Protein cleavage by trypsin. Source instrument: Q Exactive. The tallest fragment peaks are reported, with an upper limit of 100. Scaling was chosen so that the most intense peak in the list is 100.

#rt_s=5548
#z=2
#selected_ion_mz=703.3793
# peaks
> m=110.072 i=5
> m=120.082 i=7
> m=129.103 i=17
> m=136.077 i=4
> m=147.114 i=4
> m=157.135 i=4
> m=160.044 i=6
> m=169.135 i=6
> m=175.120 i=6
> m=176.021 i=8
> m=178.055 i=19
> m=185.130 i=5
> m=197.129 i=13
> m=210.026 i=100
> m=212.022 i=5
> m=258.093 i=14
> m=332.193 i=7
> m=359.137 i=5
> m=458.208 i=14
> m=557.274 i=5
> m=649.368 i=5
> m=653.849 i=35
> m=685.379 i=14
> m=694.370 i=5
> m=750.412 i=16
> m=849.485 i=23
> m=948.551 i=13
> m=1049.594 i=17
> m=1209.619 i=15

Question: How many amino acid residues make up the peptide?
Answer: Its length is 14 residues.

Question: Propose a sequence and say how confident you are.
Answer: VPC[+57.0215]TVVTGFLGAGK (confident, 99%)

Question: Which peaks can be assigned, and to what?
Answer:
653.85 → y13++
849.49 → y9
1049.59 → y11
129.10 → y1-H2O
750.41 → y8
1209.62 → y12
458.21 → b4
258.09 → PC[+57.0215] internal
948.55 → y10
197.13 → b2
332.19 → y4
120.08 → imm(F)
169.14 → a2
359.14 → PC[+57.0215]T internal
649.37 → y7
557.27 → b5
694.37 → parent-H2O++
147.11 → y1

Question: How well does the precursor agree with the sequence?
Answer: The error is +0.4 ppm, given a calculated m/z of 703.3790.